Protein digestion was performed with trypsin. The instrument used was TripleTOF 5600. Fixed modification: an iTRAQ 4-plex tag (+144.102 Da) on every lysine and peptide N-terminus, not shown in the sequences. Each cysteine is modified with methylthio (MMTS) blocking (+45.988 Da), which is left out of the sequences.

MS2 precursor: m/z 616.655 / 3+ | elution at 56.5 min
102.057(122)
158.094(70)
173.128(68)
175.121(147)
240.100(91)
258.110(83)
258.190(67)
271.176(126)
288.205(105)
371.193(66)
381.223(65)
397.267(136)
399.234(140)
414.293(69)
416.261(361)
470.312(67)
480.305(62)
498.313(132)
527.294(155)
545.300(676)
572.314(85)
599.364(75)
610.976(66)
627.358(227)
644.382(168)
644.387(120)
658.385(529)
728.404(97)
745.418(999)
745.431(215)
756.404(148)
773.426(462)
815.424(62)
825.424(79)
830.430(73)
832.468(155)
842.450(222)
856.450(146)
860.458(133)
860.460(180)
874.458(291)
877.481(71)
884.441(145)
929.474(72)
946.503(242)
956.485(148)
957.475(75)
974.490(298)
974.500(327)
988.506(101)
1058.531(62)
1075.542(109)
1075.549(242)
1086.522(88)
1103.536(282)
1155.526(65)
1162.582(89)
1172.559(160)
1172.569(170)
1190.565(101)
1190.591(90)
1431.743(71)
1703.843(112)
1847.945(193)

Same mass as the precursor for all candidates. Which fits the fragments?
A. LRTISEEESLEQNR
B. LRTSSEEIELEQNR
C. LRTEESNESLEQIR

Candidate C.

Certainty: 99%
Annotation: {"y1-NH3": 158.094, "y1": 175.121, "internal-EQ": 258.110, "b1": 258.190, "y2-NH3": 271.176, "y2": 288.205, "internal-LEQ": 371.193, "b2-NH3": 397.267, "y3-NH3": 399.234, "b2": 414.293, "y3": 416.261, "b3-NH3": 498.313, "y4-H2O": 527.294, "y4": 545.300, "parent-NH3+++": 610.976, "b4-NH3": 627.358, "b4": 644.387, "y5": 658.385, "y6-NH3": 728.404, "y6": 745.418, "a5": 745.431, "b5-NH3": 756.404, "b5": 773.426, "a6": 832.468, "b6-H2O": 842.450, "y7-H2O": 856.450, "b6": 860.460, "y7": 874.458, "a7": 946.503, "b7-H2O": 956.485, "b7-NH3": 957.475, "b7": 974.500, "y8": 988.506, "y9-NH3": 1058.531, "y9": 1075.542, "a8": 1075.549, "b8-NH3": 1086.522, "b8": 1103.536, "a9": 1162.582, "b9-H2O": 1172.569, "b9": 1190.565, "parent": 1847.945}